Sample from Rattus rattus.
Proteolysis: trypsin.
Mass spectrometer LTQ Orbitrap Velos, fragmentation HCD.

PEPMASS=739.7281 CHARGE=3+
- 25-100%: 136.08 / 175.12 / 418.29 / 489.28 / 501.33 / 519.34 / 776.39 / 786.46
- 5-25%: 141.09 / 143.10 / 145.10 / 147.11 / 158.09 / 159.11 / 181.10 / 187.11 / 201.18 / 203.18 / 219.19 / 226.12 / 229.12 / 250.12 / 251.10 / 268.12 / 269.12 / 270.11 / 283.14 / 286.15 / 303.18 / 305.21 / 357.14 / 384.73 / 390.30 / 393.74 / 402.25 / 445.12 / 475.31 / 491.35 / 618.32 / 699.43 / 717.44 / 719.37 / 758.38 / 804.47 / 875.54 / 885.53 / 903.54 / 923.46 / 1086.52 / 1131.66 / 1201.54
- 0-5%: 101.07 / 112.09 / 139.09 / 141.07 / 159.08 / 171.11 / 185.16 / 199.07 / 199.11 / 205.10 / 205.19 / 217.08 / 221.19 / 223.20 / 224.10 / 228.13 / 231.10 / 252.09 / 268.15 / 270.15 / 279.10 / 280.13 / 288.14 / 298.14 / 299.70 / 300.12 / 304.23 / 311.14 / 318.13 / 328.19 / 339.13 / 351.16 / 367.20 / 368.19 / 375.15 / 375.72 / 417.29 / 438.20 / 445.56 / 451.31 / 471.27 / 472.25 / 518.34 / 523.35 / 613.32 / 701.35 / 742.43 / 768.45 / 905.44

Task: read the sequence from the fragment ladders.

Precursor: m/z 739.7281; charge: 3+; neutral mass: 2216.162 Da.

For the y series, read from the C-terminus and start from water plus a proton (19.018):
y1 175.12: +156.10 = R
y2 303.18: +128.06 = Q
y3 402.25: +99.07 = V
y4 489.28: +87.03 = S
y5 618.32: +129.04 = E
y6 719.37: +101.05 = T
y7 776.39: +57.02 = G
y8 923.46: +147.07 = F
y9 1086.52: +163.06 = Y
y10 1201.54: +115.02 = D
Subtracting the last y ion from MH+: 1015.63 = an unresolved gap

b ions, from the N-terminus, starting at a proton (1.007):
b1 418.29: +417.28 = L/I with the terminal +304.21
b2 519.34: +101.05 = T
b4 717.44: +198.10 = a gap that could be P + T
b5 804.47: +87.03 = S
b6 903.54: +99.07 = V
b8 1131.66: +228.12 = a gap that could be D + L/I, or E + V

Given the precursor mass, the b ion at 903.54 and the y ion at 1201.54 break bonds that are 113.10 apart: L/I

So far the sequence reads (itraq8)-LT[198.10]SVLDYFGTESVQR, with masses in place of the unread parts. I and L are not distinguished.

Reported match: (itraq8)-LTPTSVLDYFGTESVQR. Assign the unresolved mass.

- PT: calculated 198.100, observed 198.10
Its calculated mass is 2216.163 Da, and the precursor gives 2216.162.

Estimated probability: 99%
Explained peaks: {"imm. Q": 101.07, "imm. R-NH3": 112.09, "imm. Y": 136.08, "internal-GT-H2O": 141.07, "y1-NH3": 158.09, "internal-GT": 159.08, "internal-SV-CO": 159.11, "internal-TP-CO": 171.11, "y1": 175.12, "internal-TP-H2O": 181.10, "internal-SV": 187.11, "internal-ES-H2O": 199.07, "internal-TP": 199.11, "internal-FG": 205.10, "internal-ES": 217.08, "internal-VQ": 228.13, "internal-LD": 229.12, "internal-TE": 231.10, "internal-DY-CO": 251.10, "internal-DY": 279.10, "internal-YF-CO": 283.14, "y2-NH3": 286.15, "internal-TES-H2O": 300.12, "y2": 303.18, "cleaved tag": 305.21, "internal-YF": 311.14, "internal-TES": 318.13, "internal-VLD": 328.19, "internal-GTES": 375.15, "a1": 390.30, "y3": 402.25, "b1": 418.29, "y4-H2O": 471.27, "y4-NH3": 472.25, "y4": 489.28, "a2": 491.35, "b2-H2O": 501.33, "b2": 519.34, "internal-PTSVLD": 613.32, "y5": 618.32, "b4-H2O": 699.43, "y6-H2O": 701.35, "b4": 717.44, "y6": 719.37, "y7-H2O": 758.38, "y7": 776.39, "b5-H2O": 786.46, "b5": 804.47, "a6": 875.54, "b6-H2O": 885.53, "b6": 903.54, "y8-H2O": 905.44, "y8": 923.46, "y9": 1086.52, "b8": 1131.66, "y10": 1201.54}